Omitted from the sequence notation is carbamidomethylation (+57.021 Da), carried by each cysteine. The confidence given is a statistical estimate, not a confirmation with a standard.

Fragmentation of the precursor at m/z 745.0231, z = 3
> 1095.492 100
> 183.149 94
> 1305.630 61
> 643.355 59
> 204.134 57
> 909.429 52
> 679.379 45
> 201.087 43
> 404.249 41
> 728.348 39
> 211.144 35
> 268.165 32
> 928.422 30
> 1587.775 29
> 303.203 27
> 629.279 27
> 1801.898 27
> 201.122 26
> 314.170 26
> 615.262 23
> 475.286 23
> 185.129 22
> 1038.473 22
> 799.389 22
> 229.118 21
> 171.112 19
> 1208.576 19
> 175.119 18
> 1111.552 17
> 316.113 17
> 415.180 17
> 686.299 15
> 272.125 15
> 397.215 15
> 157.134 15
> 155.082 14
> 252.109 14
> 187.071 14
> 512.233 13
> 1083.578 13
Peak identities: [(204.134, "y2"), (303.203, "y3"), (404.249, "y4"), (475.286, "y5"), (679.379, "y7"), (909.429, "y9"), (1038.473, "y10"), (1095.492, "y11"), (1208.576, "y12"), (1305.630, "y13"), (185.129, "b2"), (314.170, "b3"), (629.279, "b6"), (728.348, "b7"), (799.389, "b8"), (928.422, "b9"), (157.134, "a2"), (171.112, "internal-VA"), (183.149, "internal-PL-CO"), (187.071, "internal-GE"), (201.087, "internal-AE"), (201.122, "internal-TV"), (211.144, "internal-PL"), (268.165, "internal-PLG"), (272.125, "internal-AEA"), (316.113, "internal-AED"), (415.180, "internal-AEDV"), (512.233, "internal-PLGED")]
Putative peptide: IAEAEDVAEPLGEDDGFATVGK
How sure: confident
Other contenders: -
Chemical formula: C96H149N23O38
Share of listed intensity explained: 78%
Source protein: Eukaryotic translation initiation factor 3 subunit C (NIP1, A0A366PA69)
Species: Verticillium dahliae
Measured neutral mass: 2232.047 Da
Order not shown by the fragments: I1-A2, A4-D6, G16-F17, G21-K22

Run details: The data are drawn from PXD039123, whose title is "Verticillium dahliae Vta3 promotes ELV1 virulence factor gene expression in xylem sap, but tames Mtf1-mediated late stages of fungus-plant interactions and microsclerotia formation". Species: Verticillium dahliae JR2. Experimental condition: strain: JR2; material: mycelium; medium: potato dextrose medium; time: 5 days growth; extract: GFP-Trap pull-down eluate. Protein cleavage by trypsin. What were the spectra measured on? Q Exactive HF. Where isotope peaks gave a fragment's charge, it was converted to its singly charged m/z.